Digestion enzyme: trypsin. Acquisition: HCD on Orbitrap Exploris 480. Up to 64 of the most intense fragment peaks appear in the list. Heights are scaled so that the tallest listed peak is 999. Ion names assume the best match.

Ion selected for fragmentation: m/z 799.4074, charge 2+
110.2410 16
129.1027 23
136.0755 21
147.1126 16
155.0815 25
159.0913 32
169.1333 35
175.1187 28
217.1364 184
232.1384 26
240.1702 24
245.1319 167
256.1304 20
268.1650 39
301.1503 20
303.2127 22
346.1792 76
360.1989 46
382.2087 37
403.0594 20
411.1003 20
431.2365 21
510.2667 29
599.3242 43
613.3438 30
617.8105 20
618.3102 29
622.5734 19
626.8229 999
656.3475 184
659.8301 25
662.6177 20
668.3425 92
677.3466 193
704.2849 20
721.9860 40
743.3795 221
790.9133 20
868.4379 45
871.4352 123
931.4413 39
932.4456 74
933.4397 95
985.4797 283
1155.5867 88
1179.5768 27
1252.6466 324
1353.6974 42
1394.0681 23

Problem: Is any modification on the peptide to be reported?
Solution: No, nothing to report.

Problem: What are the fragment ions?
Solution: y14²⁺ 626.8229; y14 1252.6466; y11 985.4797; y9 743.3795; y15²⁺ 677.3466; a2 217.1364; y8 656.3475; b2 245.1319; y10 871.4352; y15-H2O²⁺ 668.3425; y13 1155.5867; b3 346.1792; y4 360.1989; y7 599.3242; y15 1353.6974; internal-PGI 268.1650; internal-PGIN 382.2087; b6 613.3438; internal-PGINQ 510.2667; y14-NH3²⁺ 618.3102; y1 175.1187; internal-PG 155.0815; y5 431.2365; internal-TPG 256.1304

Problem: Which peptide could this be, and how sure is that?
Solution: IMTPGINQSGPAAGGAR (almost certain, 99%)

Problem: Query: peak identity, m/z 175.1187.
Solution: What appears at m/z 175.1187 is y1, namely the last residue (R), charge 1+.

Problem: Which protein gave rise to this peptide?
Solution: DNA polymerase I (polA, A1B356), residues 834 to 850.

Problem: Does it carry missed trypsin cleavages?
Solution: No site was missed.

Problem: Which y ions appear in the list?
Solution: y1, y4, y5, y7, y8, y9, y10, y11, y13, y14 and y15.